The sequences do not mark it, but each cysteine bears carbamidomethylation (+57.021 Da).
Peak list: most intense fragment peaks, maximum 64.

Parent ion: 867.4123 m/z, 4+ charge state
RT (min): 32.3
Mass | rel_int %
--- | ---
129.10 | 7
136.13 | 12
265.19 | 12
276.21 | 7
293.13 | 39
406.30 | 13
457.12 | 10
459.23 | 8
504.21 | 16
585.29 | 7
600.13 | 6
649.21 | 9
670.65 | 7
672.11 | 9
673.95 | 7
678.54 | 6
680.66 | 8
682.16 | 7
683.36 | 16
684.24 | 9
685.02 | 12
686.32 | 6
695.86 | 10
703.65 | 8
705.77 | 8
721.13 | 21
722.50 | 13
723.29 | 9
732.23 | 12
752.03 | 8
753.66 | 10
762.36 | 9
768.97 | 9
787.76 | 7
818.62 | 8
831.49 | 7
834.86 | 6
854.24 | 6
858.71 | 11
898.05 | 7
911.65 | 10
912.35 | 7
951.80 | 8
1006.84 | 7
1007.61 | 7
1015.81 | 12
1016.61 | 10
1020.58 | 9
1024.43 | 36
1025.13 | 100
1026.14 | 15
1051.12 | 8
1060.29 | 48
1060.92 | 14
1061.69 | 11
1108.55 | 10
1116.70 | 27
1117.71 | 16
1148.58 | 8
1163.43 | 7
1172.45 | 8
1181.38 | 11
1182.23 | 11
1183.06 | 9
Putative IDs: {"YEIVNGTTEVELAPEDDTKVDQGEEKTAEEK": "confident"}
Mods: none; Elemental formula: C146H232N36O61; Calculated mass: 3465.6159 Da; Precursor mass error: +1.2 ppm; Explained intensity: 34%; Cleavages seen: 11 of 30; Precursor neutral mass: 3465.620 Da
Fragment assignments:
  276.21 y2
  1020.58 y9
  1148.58 y10
  854.24 y15^2+
  911.65 y16^2+
  1024.43 y18^2+
  683.36 y18^3+
  1060.29 y19^2+
  1116.70 y20^2+
  1181.38 y21^2+
  293.13 b2
  406.30 b3
  129.10 y1-18
  459.23 y4-17
  1051.12 y19-18^2+
  265.19 a2
  136.13 Y immonium

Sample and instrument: The origin of the sample is Arabidopsis thaliana. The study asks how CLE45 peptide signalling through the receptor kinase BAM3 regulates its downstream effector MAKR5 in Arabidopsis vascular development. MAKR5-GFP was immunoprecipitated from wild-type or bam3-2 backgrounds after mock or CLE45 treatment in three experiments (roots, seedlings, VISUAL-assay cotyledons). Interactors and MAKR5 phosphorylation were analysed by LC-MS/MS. Recorded for this sample: treatment: CLE45 peptide; material: seedlings; dose: 20 nM; time: 2 h treatment; extract: anti-GFP immunoprecipitate, MAKR5 gel band 60-100 kDa. The protease used was trypsin. Instrument: Orbitrap Fusion. Fragment m/z values are accurate only to about 0.5.